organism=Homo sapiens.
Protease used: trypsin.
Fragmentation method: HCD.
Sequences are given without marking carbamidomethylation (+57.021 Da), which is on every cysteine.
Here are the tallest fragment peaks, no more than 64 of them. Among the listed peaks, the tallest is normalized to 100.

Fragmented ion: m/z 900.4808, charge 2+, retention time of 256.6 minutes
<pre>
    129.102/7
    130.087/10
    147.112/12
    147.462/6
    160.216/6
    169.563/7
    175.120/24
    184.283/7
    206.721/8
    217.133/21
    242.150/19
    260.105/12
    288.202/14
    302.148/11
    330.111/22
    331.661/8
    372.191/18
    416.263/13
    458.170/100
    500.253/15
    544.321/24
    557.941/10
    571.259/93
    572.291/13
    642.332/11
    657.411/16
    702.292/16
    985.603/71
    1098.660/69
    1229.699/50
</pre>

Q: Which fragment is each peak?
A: 175.120 is y1+; 288.202 is y2+; 416.263 is y3+; 544.321 is y4+; 657.411 is y5+; 1098.660 is y9+; 1229.699 is y10+; 330.111 is b3+; 458.170 is b4+; 571.259 is b5+; 702.292 is b6+; 242.150 is int. QL; 260.105 is int. MQ

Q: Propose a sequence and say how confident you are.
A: (pyro)-QSMQLMLSQLIQQLR [0.99]

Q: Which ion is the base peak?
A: Assignment for m/z 458.170: b4+, i.e. the first 4 residues (QSMQ), charge 1+.